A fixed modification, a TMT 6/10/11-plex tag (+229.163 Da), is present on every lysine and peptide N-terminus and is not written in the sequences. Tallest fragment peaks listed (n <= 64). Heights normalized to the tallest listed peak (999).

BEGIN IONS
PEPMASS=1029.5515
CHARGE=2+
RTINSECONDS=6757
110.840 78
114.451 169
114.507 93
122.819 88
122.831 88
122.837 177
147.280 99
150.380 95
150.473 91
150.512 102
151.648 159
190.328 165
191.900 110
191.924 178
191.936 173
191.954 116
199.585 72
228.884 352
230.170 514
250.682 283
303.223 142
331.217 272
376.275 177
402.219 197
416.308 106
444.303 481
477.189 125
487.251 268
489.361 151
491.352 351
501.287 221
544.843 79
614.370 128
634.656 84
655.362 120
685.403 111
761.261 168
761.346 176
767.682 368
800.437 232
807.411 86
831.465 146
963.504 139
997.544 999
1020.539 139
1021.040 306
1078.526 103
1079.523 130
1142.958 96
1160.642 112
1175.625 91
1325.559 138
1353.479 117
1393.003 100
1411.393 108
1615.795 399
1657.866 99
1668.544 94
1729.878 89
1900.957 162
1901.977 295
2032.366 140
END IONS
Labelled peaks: y1 +K = 376.275; y2 +L = 489.361; b2 +DG = 402.219; b3 +V = 501.287; b4 +I = 614.370; b5 +A = 685.403; b6 +D = 800.437; b7 +Y = 963.504; b8 +D = 1078.526; p-64^2 = 997.544; p-18^2 = 1020.539; p-17^2 = 1021.040; intact tag = 230.170; b8 iso1 = 1079.523
Suggested sequence: DGVIADYDTTAAM[Oxidation]LK, secure
Modified residues: oxidation on M13; Elemental formula: C84[13C]8H150N18[15N]2O30S; Monoisotopic mass: 2057.0757 Da; Matched intensity: 32%; Bonds covered: 9 of 14; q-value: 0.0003; Protein match: Cell shape-determining protein MreB (mreB, A0AAP8LX40); Position in protein: 70-84; Precursor neutral mass: 2057.088 Da; Order not fixed by the main ion series: D1-G2, T9-M13

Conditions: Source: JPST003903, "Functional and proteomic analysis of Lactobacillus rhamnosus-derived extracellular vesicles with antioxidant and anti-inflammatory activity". Source organism: Lacticaseibacillus rhamnosus. Digestion: trypsin. Frag. method: HCD.